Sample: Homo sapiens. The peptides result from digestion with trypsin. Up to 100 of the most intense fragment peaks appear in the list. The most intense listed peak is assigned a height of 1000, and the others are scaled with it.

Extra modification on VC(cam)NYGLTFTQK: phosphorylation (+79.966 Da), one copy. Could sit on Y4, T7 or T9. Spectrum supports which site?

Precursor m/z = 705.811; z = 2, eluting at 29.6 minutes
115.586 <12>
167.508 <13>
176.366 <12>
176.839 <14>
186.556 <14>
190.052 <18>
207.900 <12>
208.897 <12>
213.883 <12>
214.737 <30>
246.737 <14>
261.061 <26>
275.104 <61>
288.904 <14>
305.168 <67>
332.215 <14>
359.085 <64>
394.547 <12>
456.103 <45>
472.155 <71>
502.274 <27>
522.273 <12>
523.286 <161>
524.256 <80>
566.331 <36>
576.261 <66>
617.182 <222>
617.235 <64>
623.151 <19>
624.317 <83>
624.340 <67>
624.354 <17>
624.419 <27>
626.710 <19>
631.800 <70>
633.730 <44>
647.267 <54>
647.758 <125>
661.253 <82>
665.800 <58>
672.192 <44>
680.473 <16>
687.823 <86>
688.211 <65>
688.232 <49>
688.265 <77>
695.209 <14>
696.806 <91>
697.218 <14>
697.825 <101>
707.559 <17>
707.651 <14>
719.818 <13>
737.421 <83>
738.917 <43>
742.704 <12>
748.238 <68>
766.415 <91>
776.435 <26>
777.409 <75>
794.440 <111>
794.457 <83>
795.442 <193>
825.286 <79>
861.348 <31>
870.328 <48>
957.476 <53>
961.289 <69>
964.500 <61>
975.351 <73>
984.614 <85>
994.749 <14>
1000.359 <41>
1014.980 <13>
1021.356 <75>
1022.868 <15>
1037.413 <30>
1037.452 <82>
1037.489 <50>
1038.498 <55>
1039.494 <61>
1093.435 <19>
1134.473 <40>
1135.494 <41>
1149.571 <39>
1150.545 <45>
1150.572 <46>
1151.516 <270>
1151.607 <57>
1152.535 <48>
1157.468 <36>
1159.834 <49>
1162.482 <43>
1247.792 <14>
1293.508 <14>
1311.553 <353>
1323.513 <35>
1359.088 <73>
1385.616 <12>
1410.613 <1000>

b4 at 617.182, y6 at 737.421 and y7 at 794.440 can be matched with the modification on Y4, but not with it on T7. Judged by y4 at 523.286, b4 at 617.182 and y7 at 794.440, the fit is to Y4 and not to T9. The modified site is Y4, giving VC(cam)NY(ph)GLTFTQK.

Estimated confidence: 0.99
Fragment matches: y4 = 523.286 | y9^2 = 576.261 | b4 = 617.182 | y5 = 624.340 | y10-H2O^2 = 647.267 | y10-NH3^2 = 647.758 | precursor-H2O^2 = 696.806 | y6 = 737.421 | y7-H2O = 776.435 | y7-NH3 = 777.409 | y7 = 794.440 | b7-H2O = 870.328 | y8 = 1037.452 | y9-NH3 = 1134.473 | y9 = 1151.516 | y10 = 1311.553 | precursor = 1410.613